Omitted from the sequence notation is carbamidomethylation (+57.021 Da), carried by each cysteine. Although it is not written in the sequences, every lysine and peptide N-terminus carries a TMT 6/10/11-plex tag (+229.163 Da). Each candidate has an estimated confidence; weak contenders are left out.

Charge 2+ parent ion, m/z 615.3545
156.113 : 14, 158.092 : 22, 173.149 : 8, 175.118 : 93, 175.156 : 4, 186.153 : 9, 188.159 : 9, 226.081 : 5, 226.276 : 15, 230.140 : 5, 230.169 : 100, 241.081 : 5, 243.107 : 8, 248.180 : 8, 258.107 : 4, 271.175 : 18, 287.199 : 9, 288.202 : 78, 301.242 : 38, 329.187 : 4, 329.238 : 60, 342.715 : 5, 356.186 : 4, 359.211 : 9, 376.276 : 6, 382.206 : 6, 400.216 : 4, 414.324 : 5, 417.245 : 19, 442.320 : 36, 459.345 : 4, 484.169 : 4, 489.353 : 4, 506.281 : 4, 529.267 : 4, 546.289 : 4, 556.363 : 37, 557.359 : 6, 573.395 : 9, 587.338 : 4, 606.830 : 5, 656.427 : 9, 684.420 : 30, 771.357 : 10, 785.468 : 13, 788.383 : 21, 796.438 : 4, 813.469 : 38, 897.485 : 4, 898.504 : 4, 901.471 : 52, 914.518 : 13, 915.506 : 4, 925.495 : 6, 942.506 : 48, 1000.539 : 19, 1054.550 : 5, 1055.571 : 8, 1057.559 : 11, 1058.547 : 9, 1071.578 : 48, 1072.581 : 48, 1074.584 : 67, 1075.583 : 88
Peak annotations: y1+ 175.118; y2+ 288.202; y3+ 417.245; y4+ 546.289; y6+ 788.383; y7+ 901.471; b1+ 329.238; b2+ 442.320; b3+ 556.363; b4+ 684.420; b5+ 813.469; b6+ 942.506; y1-NH3+ 158.092; y2-NH3+ 271.175; y3-NH3+ 400.216; y6-NH3+ 771.357; b5-NH3+ 796.438; a1+ 301.242; a2+ 414.324; a4+ 656.427; a5+ 785.468; int(NQ) 243.107; int(QE) 258.107; cleaved tag 230.169
Assignment: VINQEELR 99%
Mods: only the fixed ones
Calculated mass: 1228.6978 Da
Error: -2.8 ppm
Backbone bonds with an ion: 7 of 7
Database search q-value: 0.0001
Protein's organism: Homo sapiens
Residues the ladder does not order: none

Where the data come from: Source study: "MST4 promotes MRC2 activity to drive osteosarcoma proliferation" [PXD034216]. Sample: Homo sapiens. Peptides were generated by digestion with trypsin. Instrument: Orbitrap Fusion; fragmentation: HCD.